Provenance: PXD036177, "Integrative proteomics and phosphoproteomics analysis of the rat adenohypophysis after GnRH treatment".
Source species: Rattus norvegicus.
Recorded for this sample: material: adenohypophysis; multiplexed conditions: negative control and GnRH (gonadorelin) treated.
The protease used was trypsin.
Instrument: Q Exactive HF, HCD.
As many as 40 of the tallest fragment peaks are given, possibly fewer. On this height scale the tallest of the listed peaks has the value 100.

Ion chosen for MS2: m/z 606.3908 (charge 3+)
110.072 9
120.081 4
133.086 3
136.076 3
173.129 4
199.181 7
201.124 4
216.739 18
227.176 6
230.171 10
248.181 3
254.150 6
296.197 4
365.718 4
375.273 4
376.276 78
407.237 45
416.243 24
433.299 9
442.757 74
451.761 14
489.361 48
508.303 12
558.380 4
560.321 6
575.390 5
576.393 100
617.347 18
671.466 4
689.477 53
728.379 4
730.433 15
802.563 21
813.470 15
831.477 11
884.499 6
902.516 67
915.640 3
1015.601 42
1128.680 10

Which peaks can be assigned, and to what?
internal-LS-CO (173.129), internal-LL-CO (199.181), internal-LS (201.124), internal-LL (227.176), whole tag (230.171), y1+ (376.276), y2+ (489.361), y3-H2O+ (558.380), b3+ (560.321), y3+ (576.393), b4+ (617.347), y4-H2O+ (671.466), y4+ (689.477), b5+ (730.433), y5+ (802.563), b6-H2O+ (813.470), b6+ (831.477), b7-H2O+ (884.499), b7+ (902.516), y6+ (915.640), b8+ (1015.601), b9+ (1128.680)

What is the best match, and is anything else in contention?
[TMT6plex]-TTQGLTALLLSLK[TMT6plex]
Chance of being right: 99%

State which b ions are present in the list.
b3, b4, b5, b6, b7, b8 and b9.

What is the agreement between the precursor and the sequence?
Computed m/z 606.3886, giving +3.7 ppm error.

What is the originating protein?
Vacuolar protein sorting-associated protein 45 (Vps45, O08700), residues 158 to 170.

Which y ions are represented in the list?
y1, y2, y3, y4, y5 and y6.